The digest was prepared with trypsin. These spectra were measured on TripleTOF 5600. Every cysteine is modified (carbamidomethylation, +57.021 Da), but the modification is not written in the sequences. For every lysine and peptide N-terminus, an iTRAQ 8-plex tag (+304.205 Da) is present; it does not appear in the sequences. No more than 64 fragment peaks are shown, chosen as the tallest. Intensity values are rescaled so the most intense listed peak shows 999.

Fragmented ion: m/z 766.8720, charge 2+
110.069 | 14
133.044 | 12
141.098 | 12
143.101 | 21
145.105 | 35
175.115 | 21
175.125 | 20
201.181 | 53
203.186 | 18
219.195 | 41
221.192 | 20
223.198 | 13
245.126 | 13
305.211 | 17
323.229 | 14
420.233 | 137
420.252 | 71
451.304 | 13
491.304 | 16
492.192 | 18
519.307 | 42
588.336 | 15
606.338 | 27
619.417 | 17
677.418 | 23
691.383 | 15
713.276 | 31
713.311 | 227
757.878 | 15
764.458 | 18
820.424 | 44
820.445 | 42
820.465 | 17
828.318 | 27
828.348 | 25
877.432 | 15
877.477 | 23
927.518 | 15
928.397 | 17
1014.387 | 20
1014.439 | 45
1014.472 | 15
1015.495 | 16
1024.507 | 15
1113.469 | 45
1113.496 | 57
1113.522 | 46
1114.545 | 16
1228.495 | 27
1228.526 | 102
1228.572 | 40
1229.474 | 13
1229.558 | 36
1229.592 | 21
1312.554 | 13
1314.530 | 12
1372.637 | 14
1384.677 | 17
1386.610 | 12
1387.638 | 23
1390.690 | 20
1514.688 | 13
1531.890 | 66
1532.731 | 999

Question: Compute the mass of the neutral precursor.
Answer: It is 1531.729 Da, since (m/z − 1.00728) × 2 gives that value.

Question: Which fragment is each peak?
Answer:
m/z 133.04: immonium C(cam)
m/z 245.13: y2-NH3
m/z 305.21: whole tag
m/z 420.23: b1
m/z 491.30: a2
m/z 492.19: y4-NH3
m/z 519.31: b2
m/z 588.34: b3-H2O
m/z 606.34: b3
m/z 713.31: y6
m/z 757.88: precursor-H2O++
m/z 820.45: b5
m/z 828.32: y7
m/z 1014.44: y9
m/z 1024.51: b7
m/z 1113.50: y10
m/z 1532.73: precursor

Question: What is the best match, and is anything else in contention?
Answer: DVSVDGFCSSR (near certain, 99%)

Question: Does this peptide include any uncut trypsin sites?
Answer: None present.

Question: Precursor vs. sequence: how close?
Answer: From the calculated m/z, 766.8695, an error of +3.3 ppm follows.